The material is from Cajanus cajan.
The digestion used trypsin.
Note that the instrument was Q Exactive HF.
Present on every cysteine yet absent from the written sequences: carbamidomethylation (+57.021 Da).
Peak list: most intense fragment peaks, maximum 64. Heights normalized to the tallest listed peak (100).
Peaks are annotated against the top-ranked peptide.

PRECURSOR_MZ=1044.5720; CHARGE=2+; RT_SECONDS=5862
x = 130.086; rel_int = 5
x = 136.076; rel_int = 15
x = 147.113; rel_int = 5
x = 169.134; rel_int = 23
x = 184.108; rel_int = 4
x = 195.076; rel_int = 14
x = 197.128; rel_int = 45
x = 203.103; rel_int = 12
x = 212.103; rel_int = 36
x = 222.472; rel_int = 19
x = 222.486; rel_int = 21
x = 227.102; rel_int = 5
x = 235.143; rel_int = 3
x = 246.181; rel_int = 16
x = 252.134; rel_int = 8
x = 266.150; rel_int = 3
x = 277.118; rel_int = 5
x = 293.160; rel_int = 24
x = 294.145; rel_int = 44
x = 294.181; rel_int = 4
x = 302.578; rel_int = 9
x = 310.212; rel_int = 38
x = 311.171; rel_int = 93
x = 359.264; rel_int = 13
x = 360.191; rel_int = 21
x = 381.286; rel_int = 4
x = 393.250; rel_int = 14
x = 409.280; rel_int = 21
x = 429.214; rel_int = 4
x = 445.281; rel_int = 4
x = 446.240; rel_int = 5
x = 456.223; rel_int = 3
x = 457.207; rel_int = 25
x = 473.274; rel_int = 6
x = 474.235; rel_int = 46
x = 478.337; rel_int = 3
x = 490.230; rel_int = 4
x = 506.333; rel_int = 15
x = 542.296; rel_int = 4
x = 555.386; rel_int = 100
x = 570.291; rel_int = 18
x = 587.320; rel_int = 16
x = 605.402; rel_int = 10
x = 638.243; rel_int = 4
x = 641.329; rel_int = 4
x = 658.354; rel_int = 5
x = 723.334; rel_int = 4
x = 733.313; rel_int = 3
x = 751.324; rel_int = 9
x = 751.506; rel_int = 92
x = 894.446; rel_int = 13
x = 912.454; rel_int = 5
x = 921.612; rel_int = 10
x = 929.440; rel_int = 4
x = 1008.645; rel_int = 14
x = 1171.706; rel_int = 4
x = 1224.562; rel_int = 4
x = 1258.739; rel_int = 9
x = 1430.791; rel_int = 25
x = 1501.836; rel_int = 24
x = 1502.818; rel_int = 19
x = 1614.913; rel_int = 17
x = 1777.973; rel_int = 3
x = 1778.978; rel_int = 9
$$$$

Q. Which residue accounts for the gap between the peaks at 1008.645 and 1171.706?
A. The residue matching the gap of 163.061 is tyrosine (Y), residue mass 163.063.

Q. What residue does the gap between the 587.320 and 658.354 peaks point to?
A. The gap equals 71.034 and corresponds to alanine (A), which has a residue mass of 71.037.

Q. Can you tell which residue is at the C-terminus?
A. K (lysine).

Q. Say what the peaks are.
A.
y5 555.386
b3 311.171
y7 751.506
b4 474.235
PV internal 197.128
b3-NH3 294.145
IPV internal 310.212
b2 212.103
b4-NH3 457.207
y14 1430.791
y15 1501.836
b3-H2O 293.160
PV-CO internal 169.134
VPVI internal 409.280
PVY internal 360.191
b5-NH3 570.291
y16 1614.913
y2 246.181
b5 587.320
immonium Y 136.076
PVPVI internal 506.333
y10 1008.645
PVPV internal 393.250
b2-NH3 195.076
y3 359.264
PVPVIV internal 605.402
y9 921.612
y12 1258.739
PVYI internal 473.274
b6 658.354
a4 446.240
y1 147.113
y1-NH3 130.086
b6-NH3 641.329
y11 1171.706
PVP internal 294.181
a2 184.108
b12 1224.562
y17 1777.973
b4-H2O 456.223

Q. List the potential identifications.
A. {"NPVYIAGDSYSGIPVPVIVK": "99%"}

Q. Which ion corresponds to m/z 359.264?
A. At m/z 359.264 the ion is y3, which denotes the last 3 residues (IVK), charge 1+.